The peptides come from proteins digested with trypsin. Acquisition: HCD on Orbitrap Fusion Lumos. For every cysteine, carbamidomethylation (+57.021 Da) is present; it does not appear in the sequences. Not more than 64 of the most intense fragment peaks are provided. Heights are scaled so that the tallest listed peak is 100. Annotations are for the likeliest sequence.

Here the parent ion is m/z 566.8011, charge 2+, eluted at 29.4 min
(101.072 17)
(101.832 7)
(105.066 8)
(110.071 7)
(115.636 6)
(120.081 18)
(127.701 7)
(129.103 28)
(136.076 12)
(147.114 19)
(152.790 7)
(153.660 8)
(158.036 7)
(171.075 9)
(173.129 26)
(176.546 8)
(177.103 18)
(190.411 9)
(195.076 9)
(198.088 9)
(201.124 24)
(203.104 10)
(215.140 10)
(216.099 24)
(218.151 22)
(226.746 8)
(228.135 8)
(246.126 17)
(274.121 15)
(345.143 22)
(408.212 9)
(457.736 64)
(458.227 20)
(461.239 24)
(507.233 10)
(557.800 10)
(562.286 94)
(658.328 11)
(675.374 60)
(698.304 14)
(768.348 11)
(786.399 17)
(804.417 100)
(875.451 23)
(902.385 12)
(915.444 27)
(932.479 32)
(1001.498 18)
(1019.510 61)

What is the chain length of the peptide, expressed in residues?
Residues: 10.

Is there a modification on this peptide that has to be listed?
No, none to report.

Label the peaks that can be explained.
y1 = 147.114 | y2 = 218.151 | y4 = 461.239 | y5 = 562.286 | y6 = 675.374 | y7 = 804.417 | y8 = 932.479 | y9 = 1019.510 | b2 = 201.124 | b4 = 458.227 | b7 = 786.399 | b8 = 915.444 | y1-H2O = 129.103 | y8-H2O 2+ = 457.736 | y9-H2O = 1001.498 | a2 = 173.129 | parent-H2O 2+ = 557.800 | int(SQ-H2O) = 198.088 | int(IT) = 215.140 | int(SQ) = 216.099 | int(SQE) = 345.143 | imm. Q = 101.072

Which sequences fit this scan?
1) LSQEITNEAK, probability 99%

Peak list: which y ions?
y1, y2, y4, y5, y6, y7, y8 and y9.

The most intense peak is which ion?
For m/z 804.417, the assignment is y7: the last 7 residues (EITNEAK), charge 1+.